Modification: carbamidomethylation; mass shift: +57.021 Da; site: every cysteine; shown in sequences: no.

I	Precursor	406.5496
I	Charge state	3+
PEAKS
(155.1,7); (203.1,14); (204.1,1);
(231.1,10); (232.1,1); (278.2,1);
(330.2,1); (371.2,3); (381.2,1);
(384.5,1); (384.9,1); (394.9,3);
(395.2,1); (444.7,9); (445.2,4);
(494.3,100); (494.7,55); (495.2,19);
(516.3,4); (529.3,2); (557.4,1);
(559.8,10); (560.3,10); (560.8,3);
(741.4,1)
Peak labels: 741.4 = y7; 371.2 = y7 2+; 444.7 = y8 2+; 494.3 = y9 2+; 559.8 = y10 2+; 231.1 = b2; 203.1 = a2
Call: VMVFADHLSAK (confidence 99%)
PTMs: none; Chemical formula: C55H88N14O15S; Bonds covered: 4 of 10; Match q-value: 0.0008; Observed mass: 1216.627 Da

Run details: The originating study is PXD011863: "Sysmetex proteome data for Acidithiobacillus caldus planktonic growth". The sample was taken from Acidithiobacillus caldus. Conditions of this sample: material: planktonic cells. Protease used: trypsin. The instrument used was LTQ Orbitrap Elite. The fragment scans are low resolution (about ±0.5 m/z).